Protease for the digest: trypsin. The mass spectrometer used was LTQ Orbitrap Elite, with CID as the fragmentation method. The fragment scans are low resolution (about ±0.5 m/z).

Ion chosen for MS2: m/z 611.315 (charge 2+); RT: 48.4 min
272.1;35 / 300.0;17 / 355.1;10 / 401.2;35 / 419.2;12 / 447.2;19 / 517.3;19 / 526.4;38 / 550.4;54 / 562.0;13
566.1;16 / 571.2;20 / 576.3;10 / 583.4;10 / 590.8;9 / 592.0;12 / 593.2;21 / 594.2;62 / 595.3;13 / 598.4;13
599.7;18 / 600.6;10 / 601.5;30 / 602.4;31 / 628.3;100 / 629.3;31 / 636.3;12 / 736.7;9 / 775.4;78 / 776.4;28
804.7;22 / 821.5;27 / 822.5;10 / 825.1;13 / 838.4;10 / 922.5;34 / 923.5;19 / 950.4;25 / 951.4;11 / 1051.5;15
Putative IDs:
#1 VAEFFGK[Acetyl]EPR [very strong]
PTMs: acetylation on K7
Molecular formula: C57H84N14O16
Theoretical neutral mass: 1220.6190 Da
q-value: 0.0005
Measured neutral mass: 1220.615 Da
Labelled peaks:
ion	m/z
y2 or a3	272.1
b3	300.0
y3	401.2
a4	419.2
b4	447.2
y8++	526.4
y9++	562.0
y4	571.2
b5-H2O	576.3
b5	594.2
b5 iso1	595.3
p-H2O++	602.4
y5	628.3
y5 iso1	629.3
y6	775.4
y6 iso1	776.4
b7	821.5
b7 iso1	822.5
y7	922.5
y7 iso1	923.5
b8	950.4
b8 iso1	951.4
y8	1051.5